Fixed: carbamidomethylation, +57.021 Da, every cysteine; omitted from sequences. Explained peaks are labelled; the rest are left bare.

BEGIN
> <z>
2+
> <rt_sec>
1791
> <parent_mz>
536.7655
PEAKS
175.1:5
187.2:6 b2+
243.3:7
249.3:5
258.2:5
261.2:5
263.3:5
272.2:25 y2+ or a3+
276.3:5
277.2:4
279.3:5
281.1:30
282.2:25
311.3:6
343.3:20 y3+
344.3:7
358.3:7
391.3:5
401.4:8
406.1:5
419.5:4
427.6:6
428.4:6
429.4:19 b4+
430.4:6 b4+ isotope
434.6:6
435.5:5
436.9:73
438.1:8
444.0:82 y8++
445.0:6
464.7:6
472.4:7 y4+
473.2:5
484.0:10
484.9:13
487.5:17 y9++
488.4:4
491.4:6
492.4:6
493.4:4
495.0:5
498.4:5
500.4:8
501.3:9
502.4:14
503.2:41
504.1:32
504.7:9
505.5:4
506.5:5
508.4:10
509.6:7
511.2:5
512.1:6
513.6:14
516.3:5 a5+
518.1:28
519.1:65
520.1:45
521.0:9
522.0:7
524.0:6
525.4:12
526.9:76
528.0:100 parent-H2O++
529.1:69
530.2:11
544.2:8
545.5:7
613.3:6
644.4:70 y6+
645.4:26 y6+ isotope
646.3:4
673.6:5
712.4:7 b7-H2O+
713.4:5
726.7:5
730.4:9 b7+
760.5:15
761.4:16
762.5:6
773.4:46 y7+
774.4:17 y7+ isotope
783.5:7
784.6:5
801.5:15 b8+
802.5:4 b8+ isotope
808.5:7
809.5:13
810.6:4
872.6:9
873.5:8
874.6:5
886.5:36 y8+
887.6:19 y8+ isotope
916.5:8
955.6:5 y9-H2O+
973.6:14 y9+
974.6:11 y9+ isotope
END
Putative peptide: VSLEN[Deamidated]GEAPR
Conf.: 99%
Elemental formula: C44H73N13O18; Monoisotopic mass: 1071.5197 Da; Mass error: -3.0 ppm; Matched intensity: 37%; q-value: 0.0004; Measured neutral mass: 1071.516 Da

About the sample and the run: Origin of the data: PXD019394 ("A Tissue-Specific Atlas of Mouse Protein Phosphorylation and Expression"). Biological source: Mus musculus. Conditions of this sample: run type: fraction series; material: brain; extract: whole proteome, in-gel tryptic digest; fraction: 3. Protease for the digest: trypsin. Instrument = LTQ Orbitrap; fragmentation = CID. Expect fragment mass errors of up to 0.5 m/z.